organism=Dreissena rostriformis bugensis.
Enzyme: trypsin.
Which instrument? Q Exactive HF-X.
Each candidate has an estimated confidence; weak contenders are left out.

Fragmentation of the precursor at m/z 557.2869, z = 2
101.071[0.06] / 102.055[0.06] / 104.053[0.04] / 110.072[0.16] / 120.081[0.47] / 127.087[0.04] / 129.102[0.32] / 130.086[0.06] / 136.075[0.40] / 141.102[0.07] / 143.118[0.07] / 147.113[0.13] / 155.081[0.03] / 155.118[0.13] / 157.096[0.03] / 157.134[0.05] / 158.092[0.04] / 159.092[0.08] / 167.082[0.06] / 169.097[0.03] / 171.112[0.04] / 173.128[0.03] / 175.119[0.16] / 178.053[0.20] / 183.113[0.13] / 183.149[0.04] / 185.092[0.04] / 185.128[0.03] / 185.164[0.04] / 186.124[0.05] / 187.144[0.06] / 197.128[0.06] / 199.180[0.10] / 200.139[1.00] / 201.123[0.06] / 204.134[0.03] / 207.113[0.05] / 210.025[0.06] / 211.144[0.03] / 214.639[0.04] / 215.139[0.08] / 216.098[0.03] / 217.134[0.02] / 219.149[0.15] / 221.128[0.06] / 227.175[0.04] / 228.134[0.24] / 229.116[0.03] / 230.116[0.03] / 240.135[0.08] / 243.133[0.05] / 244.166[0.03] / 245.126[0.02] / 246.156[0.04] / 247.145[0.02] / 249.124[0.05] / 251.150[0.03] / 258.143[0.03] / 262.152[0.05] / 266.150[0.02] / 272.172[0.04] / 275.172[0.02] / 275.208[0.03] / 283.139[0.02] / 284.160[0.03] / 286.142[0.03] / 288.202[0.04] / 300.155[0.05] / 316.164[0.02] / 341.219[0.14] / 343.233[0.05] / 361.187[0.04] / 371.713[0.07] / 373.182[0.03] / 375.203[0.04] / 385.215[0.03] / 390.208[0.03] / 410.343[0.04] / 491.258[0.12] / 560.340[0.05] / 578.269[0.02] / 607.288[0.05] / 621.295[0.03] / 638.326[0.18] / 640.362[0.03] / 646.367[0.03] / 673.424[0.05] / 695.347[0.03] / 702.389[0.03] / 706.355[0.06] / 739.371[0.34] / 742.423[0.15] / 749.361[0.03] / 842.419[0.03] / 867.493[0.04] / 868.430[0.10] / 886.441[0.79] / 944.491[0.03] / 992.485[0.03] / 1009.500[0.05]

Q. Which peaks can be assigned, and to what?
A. 175.119 is y1; 262.152 is y2; 390.208 is y3; 491.258 is y4; 638.326 is y5; 739.371 is y6; 886.441 is y7; 228.134 is b2; 375.203 is b3; 158.092 is y1-NH3; 245.126 is y2-NH3; 373.182 is y3-NH3; 621.295 is y5-NH3; 361.187 is y6-H2O^2+; 868.430 is y7-H2O; 706.355 is b6-H2O; 200.139 is a2; 216.098 is QS internal; 221.128 is FT-CO internal; 230.116 is TQ internal; 249.124 is FT internal; 101.071 is imm. Q; 120.081 is imm. F

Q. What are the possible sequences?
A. NIFTFTQSR - secure, 99%

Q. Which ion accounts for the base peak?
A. Assignment for m/z 200.139: a2, i.e. the first 2 residues (NI), charge 1+, minus CO.

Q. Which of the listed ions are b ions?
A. b2 and b3.

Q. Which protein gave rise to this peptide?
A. UTP--glucose-1-phosphate uridylyltransferase (DPMN_088447, A0A9D4QXW2, Dreissena polymorpha), residues 184 to 192.

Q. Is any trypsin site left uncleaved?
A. None present.